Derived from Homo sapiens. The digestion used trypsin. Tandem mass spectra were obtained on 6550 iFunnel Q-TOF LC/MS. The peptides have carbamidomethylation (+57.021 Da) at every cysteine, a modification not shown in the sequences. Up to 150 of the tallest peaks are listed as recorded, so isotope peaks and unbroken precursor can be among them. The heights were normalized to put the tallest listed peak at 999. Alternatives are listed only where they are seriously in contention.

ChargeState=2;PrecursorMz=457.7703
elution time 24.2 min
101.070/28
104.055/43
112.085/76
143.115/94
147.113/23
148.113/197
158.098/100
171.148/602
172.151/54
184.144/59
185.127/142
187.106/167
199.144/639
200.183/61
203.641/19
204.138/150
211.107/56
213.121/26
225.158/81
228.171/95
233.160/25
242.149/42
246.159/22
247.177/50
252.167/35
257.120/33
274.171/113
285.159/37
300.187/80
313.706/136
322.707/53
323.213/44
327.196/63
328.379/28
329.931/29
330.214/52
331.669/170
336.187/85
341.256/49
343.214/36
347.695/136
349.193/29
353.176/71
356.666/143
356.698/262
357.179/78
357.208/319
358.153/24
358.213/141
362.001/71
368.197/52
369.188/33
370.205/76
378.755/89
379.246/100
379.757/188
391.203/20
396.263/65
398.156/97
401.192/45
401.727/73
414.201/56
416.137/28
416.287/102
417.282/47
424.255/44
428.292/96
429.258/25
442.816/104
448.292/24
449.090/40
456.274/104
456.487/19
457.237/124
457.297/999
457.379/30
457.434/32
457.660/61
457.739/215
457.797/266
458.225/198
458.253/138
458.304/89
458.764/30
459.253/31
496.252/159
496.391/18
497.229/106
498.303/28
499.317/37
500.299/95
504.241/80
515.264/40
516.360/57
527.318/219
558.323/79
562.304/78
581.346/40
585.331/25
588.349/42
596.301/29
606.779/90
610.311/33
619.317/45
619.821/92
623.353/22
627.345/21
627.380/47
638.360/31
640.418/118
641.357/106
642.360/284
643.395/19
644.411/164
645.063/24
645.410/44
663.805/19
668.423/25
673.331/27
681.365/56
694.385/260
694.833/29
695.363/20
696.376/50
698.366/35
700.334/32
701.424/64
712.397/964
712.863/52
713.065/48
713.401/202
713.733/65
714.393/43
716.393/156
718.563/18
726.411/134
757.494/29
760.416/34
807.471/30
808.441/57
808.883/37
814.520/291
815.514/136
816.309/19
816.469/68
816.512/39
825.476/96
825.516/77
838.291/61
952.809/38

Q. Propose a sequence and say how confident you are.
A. VVTGVANALA (0.98)

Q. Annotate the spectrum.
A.
b8	712.397
b2	199.144
a2	171.148
b4	357.208
b8-H2O	694.385
b6	527.318
b8 iso1	713.401
y8	716.393
y2-H2O	185.127
b4 iso1	358.213
y3	274.171
b7	641.357
b9	825.476
b3	300.187
y6	558.323
y4-H2O	370.205
b9-NH3	808.441
a2 iso1	172.151
y8-H2O	698.366
b9-H2O	807.471
b7-H2O	623.353
b8-NH3	695.363